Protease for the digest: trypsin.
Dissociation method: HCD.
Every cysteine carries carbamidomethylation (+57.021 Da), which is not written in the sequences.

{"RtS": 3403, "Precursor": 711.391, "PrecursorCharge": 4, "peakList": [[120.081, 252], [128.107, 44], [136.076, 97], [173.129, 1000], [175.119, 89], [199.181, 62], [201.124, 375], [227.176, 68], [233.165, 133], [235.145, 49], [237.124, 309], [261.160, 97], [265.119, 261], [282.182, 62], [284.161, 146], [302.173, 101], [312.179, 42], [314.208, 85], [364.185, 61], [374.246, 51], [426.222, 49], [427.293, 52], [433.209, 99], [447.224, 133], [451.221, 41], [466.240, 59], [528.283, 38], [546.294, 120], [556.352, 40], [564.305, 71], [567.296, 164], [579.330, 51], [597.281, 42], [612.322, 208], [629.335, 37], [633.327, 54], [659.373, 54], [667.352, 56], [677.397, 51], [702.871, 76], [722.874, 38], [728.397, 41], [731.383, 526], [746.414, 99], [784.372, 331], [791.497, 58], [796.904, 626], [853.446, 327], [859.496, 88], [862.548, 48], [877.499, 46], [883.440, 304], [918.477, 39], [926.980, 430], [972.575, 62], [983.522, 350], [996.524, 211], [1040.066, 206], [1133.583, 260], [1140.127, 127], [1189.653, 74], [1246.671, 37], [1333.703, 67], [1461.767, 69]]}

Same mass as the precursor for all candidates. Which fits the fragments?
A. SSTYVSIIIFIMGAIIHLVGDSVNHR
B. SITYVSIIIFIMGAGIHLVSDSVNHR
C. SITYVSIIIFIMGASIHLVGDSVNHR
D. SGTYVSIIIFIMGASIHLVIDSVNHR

C, that is, SITYVSIIIFIMGASIHLVGDSVNHR. Compare the matched b and y ions: 11 for A, 21 for B, 26 for C and 6 for D.

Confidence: confident
Ion assignments: 175.119 [y1] | 312.179 [y2] | 426.222 [y3] | 612.322 [y5] | 784.372 [y7] | 883.440 [y8] | 996.524 [y9] | 1133.583 [y10] | 567.296 [y10^2] | 1246.671 [y11] | 1333.703 [y12] | 667.352 [y12^2] | 702.871 [y13^2] | 1461.767 [y14] | 731.383 [y14^2] | 796.904 [y15^2] | 853.446 [y16^2] | 926.980 [y17^2] | 983.522 [y18^2] | 1040.066 [y19^2] | 1140.127 [y21^2] | 1189.653 [y22^2] | 201.124 [b2] | 302.173 [b3] | 564.305 [b5] | 877.499 [b8] | 722.874 [y14-NH3^2] | 284.161 [b3-H2O] | 447.224 [b4-H2O] | 546.294 [b5-H2O] | 633.327 [b6-H2O] | 746.414 [b7-H2O] | 859.496 [b8-H2O] | 972.575 [b9-H2O] | 173.129 [a2] | 199.181 [int. II-CO] | 227.176 [int. II] | 233.165 [int. IF-CO] | 237.124 [int. TY-CO] | 261.160 [int. IF] | 265.119 [int. TY] | 314.208 [int. SII] | 364.185 [int. TYV] | 374.246 [int. IIF] | 427.293 [int. SIII] | 451.221 [int. TYVS] | 120.081 [F immonium] | 136.076 [Y immonium]